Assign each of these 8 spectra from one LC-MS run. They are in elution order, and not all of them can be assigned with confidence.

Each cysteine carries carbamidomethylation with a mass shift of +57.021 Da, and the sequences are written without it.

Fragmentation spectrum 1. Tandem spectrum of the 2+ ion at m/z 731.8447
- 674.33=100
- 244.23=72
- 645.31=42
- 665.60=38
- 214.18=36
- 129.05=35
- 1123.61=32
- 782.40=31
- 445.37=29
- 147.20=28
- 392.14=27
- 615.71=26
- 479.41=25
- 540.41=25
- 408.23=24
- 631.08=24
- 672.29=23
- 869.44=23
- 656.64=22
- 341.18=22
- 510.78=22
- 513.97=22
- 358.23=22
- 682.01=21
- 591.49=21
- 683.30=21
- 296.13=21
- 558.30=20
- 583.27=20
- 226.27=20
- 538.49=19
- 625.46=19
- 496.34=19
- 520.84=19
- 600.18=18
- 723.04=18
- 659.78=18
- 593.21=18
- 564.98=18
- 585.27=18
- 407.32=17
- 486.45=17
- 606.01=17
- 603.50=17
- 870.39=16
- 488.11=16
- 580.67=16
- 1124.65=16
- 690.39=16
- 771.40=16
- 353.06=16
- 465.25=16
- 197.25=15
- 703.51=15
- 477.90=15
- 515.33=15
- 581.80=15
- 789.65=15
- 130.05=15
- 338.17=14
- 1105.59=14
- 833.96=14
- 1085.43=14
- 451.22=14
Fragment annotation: y(1)+ at 147.20 | y(2)+ at 244.23 | y(3)+ at 358.23 | y(4)+ at 445.37 | y(5)+ at 558.30 | y(6)+ at 645.31 | y(7)+ at 782.40 | y(8)+ at 869.44 | b(10)+ at 1105.59 | y(1)-H2O+ at 129.05 | y(2)-H2O+ at 226.27 | y(3)-NH3+ at 341.18 | y(11)-H3PO4+ at 1123.61 | b(3)-H2O+ at 338.17 | b(5)-H3PO4+ at 496.34 | b(6)-H3PO4+ at 583.27 | a(2)+ at 214.18 | parent-H2O++ at 723.04 | y(11)-H3PO4+ M+1 at 1124.65
Candidates, best first:
* QINS[+79.9663]ASHSLSNPK (prob. 90%)
* QINSAS[+79.9663]HSLSNPK (prob. 5%)
Bonds covered: 8 of 12

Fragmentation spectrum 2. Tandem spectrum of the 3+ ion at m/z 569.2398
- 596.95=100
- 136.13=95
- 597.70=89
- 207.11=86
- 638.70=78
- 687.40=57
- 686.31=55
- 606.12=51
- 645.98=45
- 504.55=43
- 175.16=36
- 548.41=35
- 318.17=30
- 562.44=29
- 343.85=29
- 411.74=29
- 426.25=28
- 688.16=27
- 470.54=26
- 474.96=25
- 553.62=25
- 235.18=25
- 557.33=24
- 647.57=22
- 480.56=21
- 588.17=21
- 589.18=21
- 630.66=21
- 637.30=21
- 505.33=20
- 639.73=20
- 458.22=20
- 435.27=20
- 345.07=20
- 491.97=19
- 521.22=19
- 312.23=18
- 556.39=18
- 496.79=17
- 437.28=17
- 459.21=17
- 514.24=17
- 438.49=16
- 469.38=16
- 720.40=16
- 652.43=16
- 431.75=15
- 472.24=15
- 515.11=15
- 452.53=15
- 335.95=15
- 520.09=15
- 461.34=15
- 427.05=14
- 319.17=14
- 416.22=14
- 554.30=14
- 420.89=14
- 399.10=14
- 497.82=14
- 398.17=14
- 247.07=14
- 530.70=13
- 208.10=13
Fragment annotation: y(1)+ at 175.16 | y(2)+ at 312.23 | y(4)+ at 589.18 | y(5)+ at 686.31 | y(9)++ at 597.70 | y(10)++ at 645.98 | b(2)+ at 235.18 | b(3)+ at 416.22 | y(9)-H3PO4++ at 548.41 | y(11)-H3PO4++ at 687.40 | b(3)-H3PO4+ at 318.17 | a(2)+ at 207.11 | Y immonium at 136.13
Candidates, best first:
* AYT[+79.9663]PSPRS[+79.9663]PNYHR (prob. 85%)
* AYTPS[+79.9663]PRS[+79.9663]PNYHR (prob. 10%)
Bonds covered: 7 of 12

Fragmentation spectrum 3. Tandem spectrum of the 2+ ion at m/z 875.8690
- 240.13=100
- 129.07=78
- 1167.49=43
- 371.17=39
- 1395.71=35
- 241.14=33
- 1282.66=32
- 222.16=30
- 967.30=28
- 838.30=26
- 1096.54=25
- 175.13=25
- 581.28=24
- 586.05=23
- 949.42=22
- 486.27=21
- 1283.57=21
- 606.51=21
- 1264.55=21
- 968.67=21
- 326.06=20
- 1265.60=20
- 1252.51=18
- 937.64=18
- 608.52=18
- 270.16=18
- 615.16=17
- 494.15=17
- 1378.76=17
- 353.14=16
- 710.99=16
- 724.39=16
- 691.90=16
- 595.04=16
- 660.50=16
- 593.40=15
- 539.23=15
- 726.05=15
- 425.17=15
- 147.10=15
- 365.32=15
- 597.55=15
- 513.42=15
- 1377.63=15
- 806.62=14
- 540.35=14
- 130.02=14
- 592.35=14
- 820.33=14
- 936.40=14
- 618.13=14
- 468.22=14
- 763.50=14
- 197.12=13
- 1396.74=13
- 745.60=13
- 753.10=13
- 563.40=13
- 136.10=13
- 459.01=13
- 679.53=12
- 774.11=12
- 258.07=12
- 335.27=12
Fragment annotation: y(1)+ at 175.13 | y(3)+ at 425.17 | y(4)+ at 592.35 | y(7)+ at 936.40 | b(2)+ at 258.07 | b(3)+ at 371.17 | b(4)+ at 486.27 | y(4)-H3PO4+ at 494.15 | y(5)-H3PO4+ at 581.28 | y(7)-H3PO4+ at 838.30 | y(8)-H3PO4+ at 967.30 | y(9)-H3PO4+ at 1096.54 | y(10)-H3PO4+ at 1167.49 | y(11)-H3PO4+ at 1282.66 | y(12)-H3PO4+ at 1395.71 | b(2)-H2O+ at 240.13 | b(3)-H2O+ at 353.14 | b(4)-H2O+ at 468.22 | b(5)-H2O+ at 539.23 | Y immonium at 136.10 | y(11)-H3PO4+ M+1 at 1283.57 | y(12)-H3PO4+ M+1 at 1396.74
Candidates, best first:
* EKLDAEEEQSS[+79.9663]SYR (prob. 75%)
* EKLDAEEEQS[+79.9663]SSYR (prob. 15%)
* EKLDAEEEQSSS[+79.9663]YR (prob. 10%)

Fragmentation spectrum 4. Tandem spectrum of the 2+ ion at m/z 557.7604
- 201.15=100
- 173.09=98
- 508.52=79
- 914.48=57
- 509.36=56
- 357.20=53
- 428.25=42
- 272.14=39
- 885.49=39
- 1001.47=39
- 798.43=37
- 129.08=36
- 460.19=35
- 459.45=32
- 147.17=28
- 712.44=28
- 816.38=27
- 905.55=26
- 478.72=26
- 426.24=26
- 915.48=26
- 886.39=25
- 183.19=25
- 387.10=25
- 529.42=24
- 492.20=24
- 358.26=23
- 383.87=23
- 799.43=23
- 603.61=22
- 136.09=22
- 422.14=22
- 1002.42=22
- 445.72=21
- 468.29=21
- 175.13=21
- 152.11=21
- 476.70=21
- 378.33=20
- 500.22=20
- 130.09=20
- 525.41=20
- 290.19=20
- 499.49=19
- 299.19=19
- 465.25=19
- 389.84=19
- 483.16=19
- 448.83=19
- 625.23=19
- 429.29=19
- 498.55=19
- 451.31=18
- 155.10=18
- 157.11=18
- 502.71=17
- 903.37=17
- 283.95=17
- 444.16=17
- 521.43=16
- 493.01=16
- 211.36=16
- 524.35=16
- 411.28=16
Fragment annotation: y(1)+ at 147.17 | y(3)+ at 357.20 | y(4)+ at 524.35 | y(5)+ at 625.23 | y(6)+ at 712.44 | y(8)+ at 914.48 | y(9)+ at 1001.47 | b(2)+ at 201.15 | y(1)-H2O+ at 129.08 | y(4)-H3PO4+ at 426.24 | y(8)-H3PO4+ at 816.38 | b(2)-H2O+ at 183.19 | a(2)+ at 173.09 | parent-H3PO4++ at 508.52 | y(8)+ M+1 at 915.48 | y(9)+ M+1 at 1002.42
Candidates, best first:
* LSSDSTS[+79.9663]PIK (prob. 80%)
* LSSDS[+79.9663]TSPIK (prob. 10%)
* LSSDST[+79.9663]SPIK (prob. 5%)

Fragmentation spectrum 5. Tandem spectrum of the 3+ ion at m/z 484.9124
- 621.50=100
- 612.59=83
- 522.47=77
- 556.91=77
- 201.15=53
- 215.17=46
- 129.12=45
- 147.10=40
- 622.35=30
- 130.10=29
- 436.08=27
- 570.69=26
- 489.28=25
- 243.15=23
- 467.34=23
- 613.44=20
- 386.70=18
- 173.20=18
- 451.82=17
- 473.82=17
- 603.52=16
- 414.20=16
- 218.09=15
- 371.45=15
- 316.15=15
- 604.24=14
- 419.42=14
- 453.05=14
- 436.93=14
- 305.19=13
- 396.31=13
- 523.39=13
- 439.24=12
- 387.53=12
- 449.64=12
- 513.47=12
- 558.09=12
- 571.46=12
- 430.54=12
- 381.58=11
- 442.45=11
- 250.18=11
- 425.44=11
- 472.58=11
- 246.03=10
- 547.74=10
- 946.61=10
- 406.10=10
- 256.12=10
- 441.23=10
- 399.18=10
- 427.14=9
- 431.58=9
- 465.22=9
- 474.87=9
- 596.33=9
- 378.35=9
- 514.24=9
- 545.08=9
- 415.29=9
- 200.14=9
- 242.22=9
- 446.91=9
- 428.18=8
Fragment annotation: y(1)+ at 147.10 | y(2)+ at 218.09 | y(3)+ at 305.19 | y(5)+ at 489.28 | y(8)++ at 430.54 | y(9)+ at 946.61 | y(10)++ at 522.47 | b(2)+ at 243.15 | y(1)-H2O+ at 129.12 | y(2)-H2O+ at 200.14 | y(2)-NH3+ at 201.15 | y(11)-H3PO4++ at 556.91 | y(12)-H3PO4++ at 621.50 | a(2)+ at 215.17 | y(9)++ or b(8)-H2O++ at 473.82
Candidates, best first:
* IES[+79.9663]PSTRLPSSAK (prob. 98%)
Bonds covered: 8 of 12

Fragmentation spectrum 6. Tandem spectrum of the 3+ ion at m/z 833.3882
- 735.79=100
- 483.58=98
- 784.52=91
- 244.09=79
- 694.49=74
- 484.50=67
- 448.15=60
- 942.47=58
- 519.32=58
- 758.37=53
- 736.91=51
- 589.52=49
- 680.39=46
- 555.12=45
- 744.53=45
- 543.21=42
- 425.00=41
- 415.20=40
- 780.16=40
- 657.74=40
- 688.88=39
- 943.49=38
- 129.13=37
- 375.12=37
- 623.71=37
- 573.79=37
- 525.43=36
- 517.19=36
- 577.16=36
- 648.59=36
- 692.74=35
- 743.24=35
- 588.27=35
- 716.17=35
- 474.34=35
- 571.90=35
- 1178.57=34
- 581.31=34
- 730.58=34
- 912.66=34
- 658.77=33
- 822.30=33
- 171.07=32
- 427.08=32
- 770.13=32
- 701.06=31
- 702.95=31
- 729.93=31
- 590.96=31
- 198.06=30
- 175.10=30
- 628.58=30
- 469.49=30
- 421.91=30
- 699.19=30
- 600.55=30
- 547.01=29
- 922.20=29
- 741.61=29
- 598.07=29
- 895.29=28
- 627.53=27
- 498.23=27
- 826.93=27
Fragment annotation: y(5)+ at 543.21 | y(9)+ at 942.47 | b(5)+ at 588.27 | b(8)+ at 895.29 | y(10)-H2O++ at 498.23 | b(12)-H3PO4++ at 589.52 | b(14)-H3PO4++ at 694.49 | b(15)-H3PO4++ at 729.93 | a(1)+ or y(1)-H2O+ at 129.13 | y(2)+ or a(2)+ at 244.09 | b(10)++ or b(16)-H3PO4+++ at 519.32 | b(14)++ or y(22)+++ at 743.24 | y(7)+ or b(7)+ at 758.37 | y(9)+ M+1 at 943.49
Candidates, best first:
* RDSDNAVHAAAS[+79.9663]PLAPSNTPSDPK (prob. 65%)
* RDSDNAVHAAASPLAPSNT[+79.9663]PSDPK (prob. 30%)

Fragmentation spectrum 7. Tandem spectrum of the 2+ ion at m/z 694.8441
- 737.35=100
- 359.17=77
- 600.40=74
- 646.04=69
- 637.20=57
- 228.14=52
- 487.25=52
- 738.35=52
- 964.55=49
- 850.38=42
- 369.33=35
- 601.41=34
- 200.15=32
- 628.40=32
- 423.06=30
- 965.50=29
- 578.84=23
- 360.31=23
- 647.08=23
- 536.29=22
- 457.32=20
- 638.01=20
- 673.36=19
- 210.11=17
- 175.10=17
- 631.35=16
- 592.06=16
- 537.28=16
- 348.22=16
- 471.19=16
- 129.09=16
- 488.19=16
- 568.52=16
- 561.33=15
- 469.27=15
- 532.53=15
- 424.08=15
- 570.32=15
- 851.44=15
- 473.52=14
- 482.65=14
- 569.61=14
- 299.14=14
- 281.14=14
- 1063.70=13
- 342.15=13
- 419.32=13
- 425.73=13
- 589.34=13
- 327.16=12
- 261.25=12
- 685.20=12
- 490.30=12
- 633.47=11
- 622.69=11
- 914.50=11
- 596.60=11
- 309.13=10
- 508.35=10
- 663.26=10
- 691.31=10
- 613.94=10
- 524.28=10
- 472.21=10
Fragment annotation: y(1)+ at 175.10 | y(3)+ at 359.17 | y(4)+ at 487.25 | y(5)+ at 600.40 | y(6)+ at 737.35 | y(6)++ at 369.33 | y(7)+ at 850.38 | y(7)++ at 425.73 | y(8)+ at 964.55 | y(9)+ at 1063.70 | y(9)++ at 532.53 | y(3)-NH3+ at 342.15 | y(4)-H2O+ at 469.27 | b(3)-H3PO4+ at 228.14 | b(4)-H3PO4+ at 327.16 | b(7)-H3PO4+ at 691.31 | parent-H3PO4++ at 646.04 | y(3)+ M+1 at 360.31 | y(4)+ M+1 at 488.19 | y(5)+ M+1 at 601.41 | y(6)+ M+1 at 738.35 | y(7)+ M+1 at 851.44 | y(8)+ M+1 at 965.50
Candidates, best first:
* SS[+79.9663]AVNLHLQPSR (prob. 55%)
* S[+79.9663]SAVNLHLQPSR (prob. 45%)

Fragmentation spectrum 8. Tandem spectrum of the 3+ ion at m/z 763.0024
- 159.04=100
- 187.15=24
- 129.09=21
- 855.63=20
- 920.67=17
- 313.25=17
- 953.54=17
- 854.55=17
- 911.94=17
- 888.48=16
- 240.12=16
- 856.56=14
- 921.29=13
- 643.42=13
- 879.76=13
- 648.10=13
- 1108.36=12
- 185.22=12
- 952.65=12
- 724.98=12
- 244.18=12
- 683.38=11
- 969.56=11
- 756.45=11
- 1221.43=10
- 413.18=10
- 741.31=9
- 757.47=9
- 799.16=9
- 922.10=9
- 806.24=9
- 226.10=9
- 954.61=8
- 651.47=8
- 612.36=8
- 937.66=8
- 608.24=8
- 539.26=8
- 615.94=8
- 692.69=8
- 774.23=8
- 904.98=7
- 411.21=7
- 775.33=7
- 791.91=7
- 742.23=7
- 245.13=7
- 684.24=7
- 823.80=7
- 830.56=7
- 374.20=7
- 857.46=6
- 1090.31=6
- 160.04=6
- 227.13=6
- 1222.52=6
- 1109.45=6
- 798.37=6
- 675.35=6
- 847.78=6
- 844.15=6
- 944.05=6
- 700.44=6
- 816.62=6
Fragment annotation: y(2)+ at 244.18 | y(3)+ at 411.21 | y(4)+ at 539.26 | y(6)+ at 741.31 | y(7)+ at 854.55 | y(8)+ at 953.54 | b(9)+ at 1108.36 | b(10)+ at 1221.43 | y(1)-H2O+ at 129.09 | y(2)-H2O+ at 226.10 | y(3)-H3PO4+ at 313.25 | y(6)-H3PO4+ at 643.42 | y(7)-H3PO4+ at 756.45 | b(2)-H2O+ at 240.12 | b(9)-H2O+ at 1090.31 | y(11)++ or b(5)+ at 648.10 | y(8)+ M+1 at 954.61 | b(9)+ M+1 at 1109.45 | b(10)+ M+1 at 1222.52
Candidates, best first:
* EKCDDDDDDLIVISDKS[+79.9663]PK (prob. 99%)
Bonds covered: 8 of 18

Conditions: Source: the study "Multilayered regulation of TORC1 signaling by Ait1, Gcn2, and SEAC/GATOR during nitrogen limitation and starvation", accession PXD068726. Material from Saccharomyces cerevisiae was analysed. Proteins reduced/alkylated (TCEP, iodoacetamide), digested with LysC then trypsin, C18 desalted, phosphopeptides enriched with Ti(IV)-IMAC (flow-through kept for total protein); label-free LC-MS/MS on Orbitrap Fusion Lumos. The digestion used trypsin. MS instrument: Orbitrap Fusion Lumos. The fragment scans are low resolution (about ±0.5 m/z).